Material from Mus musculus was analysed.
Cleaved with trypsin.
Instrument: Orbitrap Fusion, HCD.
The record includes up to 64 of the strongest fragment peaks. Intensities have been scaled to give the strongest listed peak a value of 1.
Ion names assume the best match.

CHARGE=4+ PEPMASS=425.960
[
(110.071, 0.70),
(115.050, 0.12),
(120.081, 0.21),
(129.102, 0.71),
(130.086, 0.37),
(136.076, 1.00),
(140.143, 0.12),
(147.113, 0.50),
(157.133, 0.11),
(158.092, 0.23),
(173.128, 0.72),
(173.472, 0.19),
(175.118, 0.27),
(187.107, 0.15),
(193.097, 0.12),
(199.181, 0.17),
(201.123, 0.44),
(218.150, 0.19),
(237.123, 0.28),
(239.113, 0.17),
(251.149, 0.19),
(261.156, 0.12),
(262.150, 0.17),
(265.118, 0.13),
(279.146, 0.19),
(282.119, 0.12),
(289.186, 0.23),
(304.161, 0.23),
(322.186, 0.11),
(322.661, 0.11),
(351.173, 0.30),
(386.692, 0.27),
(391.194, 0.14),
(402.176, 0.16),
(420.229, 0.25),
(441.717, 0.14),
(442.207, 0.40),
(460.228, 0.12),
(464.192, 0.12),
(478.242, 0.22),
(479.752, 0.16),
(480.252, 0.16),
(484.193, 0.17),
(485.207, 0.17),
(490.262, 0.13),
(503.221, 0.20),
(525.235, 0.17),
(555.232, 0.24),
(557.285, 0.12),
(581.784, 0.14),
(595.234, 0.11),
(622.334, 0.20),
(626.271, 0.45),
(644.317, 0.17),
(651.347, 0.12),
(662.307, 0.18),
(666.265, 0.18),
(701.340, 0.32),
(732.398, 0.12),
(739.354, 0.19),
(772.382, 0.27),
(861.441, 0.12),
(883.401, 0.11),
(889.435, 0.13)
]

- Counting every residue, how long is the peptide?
  Length: 16 residues.

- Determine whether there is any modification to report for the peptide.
  Negative.

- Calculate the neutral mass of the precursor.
  That works out to 1699.811 Da: (m/z − 1.00728) × 4.

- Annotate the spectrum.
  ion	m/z
y1	147.11
y2	218.15
y3	289.19
y4	420.23
y5	557.29
y5^2+	279.15
y6	644.32
y6^2+	322.66
y7	701.34
y7^2+	351.17
y8	772.38
y8^2+	386.69
y1-18	129.10
y1-17	130.09
y2-17	201.12
y9-17	883.40
y9-18^2+	441.72
y9-17^2+	442.21
a2	158.09
int(TY-28)	237.12
int(HT)	239.11
int(IH)	251.15
int(TY)	265.12
int(GSH)	282.12
int(AIH)	322.19
int(HTY)	402.18
int(HTYT)	503.22
imm H	110.07
imm Y	136.08

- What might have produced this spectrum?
  NAIHTYTQAGSHMAAK 99%